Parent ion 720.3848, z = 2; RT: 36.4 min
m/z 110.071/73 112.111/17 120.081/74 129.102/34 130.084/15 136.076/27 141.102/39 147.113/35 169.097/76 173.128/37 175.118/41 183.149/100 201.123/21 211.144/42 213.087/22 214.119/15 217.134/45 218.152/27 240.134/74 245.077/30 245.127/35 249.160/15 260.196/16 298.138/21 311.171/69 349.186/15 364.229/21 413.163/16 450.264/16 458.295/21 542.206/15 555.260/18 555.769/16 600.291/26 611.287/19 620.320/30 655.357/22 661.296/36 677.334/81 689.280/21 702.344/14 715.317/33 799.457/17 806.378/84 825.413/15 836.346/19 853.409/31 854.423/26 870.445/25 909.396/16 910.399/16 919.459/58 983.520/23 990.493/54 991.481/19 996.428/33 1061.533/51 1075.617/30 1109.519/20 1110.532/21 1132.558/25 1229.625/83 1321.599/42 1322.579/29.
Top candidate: [Delta:H(2)C(2)]-ALPAAAIEGPAYNR (80%)
Ions assigned: 183.149 is a2, 806.378 is y7, 1229.625 is y12, 677.334 is y6, 240.134 is internal PAA, 311.171 is internal PAAA, 919.459 is y8, 990.493 is y9, 1061.533 is y10, 211.144 is b2, 175.118 is y1, 620.320 is y5, 136.076 is imm(Y), 1132.558 is y11, 450.264 is b5, 214.119 is internal AAA

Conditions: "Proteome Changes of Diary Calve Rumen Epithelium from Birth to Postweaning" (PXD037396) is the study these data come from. Sample source (organism): Bos taurus. Sample details: strain: Holstein; material: rumen epithelium. Cleavage enzyme: trypsin. How were the spectra acquired? On Q Exactive HF, using HCD.